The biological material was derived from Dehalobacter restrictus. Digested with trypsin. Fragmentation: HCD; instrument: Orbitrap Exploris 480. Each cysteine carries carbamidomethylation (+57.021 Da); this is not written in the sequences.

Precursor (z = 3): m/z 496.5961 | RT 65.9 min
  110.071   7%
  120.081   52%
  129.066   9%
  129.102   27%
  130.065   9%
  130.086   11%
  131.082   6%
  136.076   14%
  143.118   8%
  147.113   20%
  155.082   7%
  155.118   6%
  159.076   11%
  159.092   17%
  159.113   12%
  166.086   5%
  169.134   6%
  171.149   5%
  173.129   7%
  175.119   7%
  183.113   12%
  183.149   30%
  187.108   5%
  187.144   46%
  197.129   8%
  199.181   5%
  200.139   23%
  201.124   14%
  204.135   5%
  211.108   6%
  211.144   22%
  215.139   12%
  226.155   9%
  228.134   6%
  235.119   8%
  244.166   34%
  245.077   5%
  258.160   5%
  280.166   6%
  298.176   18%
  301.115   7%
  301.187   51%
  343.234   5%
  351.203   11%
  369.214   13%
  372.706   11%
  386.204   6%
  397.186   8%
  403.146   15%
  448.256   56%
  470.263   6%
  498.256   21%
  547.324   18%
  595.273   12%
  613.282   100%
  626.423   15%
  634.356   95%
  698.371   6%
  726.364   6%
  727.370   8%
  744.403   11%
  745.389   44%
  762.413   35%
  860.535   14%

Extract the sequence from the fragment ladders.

The 3+ precursor ion, m/z 496.5961, has neutral mass 1486.766 Da.

y ladder, read from the C-terminal end, beginning with water plus a proton (19.018):
y1 147.113: +128.095 = K
y2 244.166: +97.053 = P
y3 301.187: +57.021 = G
y4 448.256: +147.069 = F
y5 547.324: +99.068 = V
y6 634.356: +87.032 = S
y7 762.413: +128.057 = Q
From the last y ion up to MH+: 725.36 = residues left unassigned

Beginning at a proton (1.007), read the b ions from the N-terminus:
b2 211.144: +210.137 = a gap that could be L/I + P
b3 298.176: +87.032 = S
b4 369.214: +71.038 = A
b5 498.256: +129.042 = E
b6 613.282: +115.026 = D
b7 726.364: +113.082 = L/I

The steps fix {210.137}SAEDLQSVFGPK, where a mass stands for residues that they leave open. L stands for leucine or isoleucine, which have the same mass.

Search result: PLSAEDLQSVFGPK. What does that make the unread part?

210.137 Da is PL, whose residues add up to 210.137.
Total: 1486.767 Da calculated, 1486.766 Da from the precursor.

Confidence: 99%
Interpreted peaks: {"immonium F": 120.081, "y1-18": 129.102, "y1-17": 130.086, "int(SA-28)": 131.082, "y1": 147.113, "int(GP)": 155.082, "int(SA)": 159.076, "int(SV-28)": 159.113, "int(LS-28)": 173.129, "int(LS-18)": 183.113, "a2": 183.149, "int(SV)": 187.108, "int(LS)": 201.124, "b2": 211.144, "y2-18": 226.155, "y2": 244.166, "int(ED)": 245.077, "b3-18": 280.166, "b3": 298.176, "y3": 301.187, "b4-18": 351.203, "b4": 369.214, "y7-18(2+)": 372.706, "int(SAED)": 403.146, "y4": 448.256, "a5": 470.263, "b5": 498.256, "y5": 547.324, "b6-18": 595.273, "b6": 613.282, "y6": 634.356, "a7": 698.371, "b7": 726.364, "y7-18": 744.403, "y7-17": 745.389, "y7": 762.413}